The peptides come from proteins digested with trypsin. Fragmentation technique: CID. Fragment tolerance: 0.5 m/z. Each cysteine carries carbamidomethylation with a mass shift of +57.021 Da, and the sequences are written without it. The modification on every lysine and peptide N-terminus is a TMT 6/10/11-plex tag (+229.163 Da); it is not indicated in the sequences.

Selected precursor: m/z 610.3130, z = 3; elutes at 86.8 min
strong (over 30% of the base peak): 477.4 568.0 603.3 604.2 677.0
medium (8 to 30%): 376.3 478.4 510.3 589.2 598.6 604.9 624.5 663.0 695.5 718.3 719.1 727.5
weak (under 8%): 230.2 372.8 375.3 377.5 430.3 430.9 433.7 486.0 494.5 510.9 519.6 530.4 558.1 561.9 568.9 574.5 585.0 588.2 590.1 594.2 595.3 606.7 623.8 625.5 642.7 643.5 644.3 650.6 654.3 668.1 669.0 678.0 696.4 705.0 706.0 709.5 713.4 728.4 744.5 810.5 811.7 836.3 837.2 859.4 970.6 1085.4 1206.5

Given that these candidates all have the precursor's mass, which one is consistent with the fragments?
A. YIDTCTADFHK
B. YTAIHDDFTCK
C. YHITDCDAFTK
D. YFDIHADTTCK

YHITDCDAFTK, listed as C. Ion matches (b and y): 4 for A, 6 for B, 22 for C and 4 for D.

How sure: firm
Annotation: 372.8 b4²⁺ | 376.3 y1 | 377.5 y1 13C | 430.3 b5²⁺ | 477.4 y2 | 478.4 y2 13C | 510.3 b6²⁺ | 530.4 b2 | 568.0 b7²⁺ | 603.3 b8²⁺ | 624.5 y3 | 625.5 y3 13C | 643.5 b3 | 650.6 y9²⁺ | 668.1 b9-H2O²⁺ | 677.0 b9²⁺ | 695.5 y4 | 696.4 y4 13C | 718.3 b10-H2O²⁺ | 727.5 b10²⁺ | 744.5 b4 | 810.5 y5 | 811.7 y5 13C | 859.4 b5 | 970.6 y6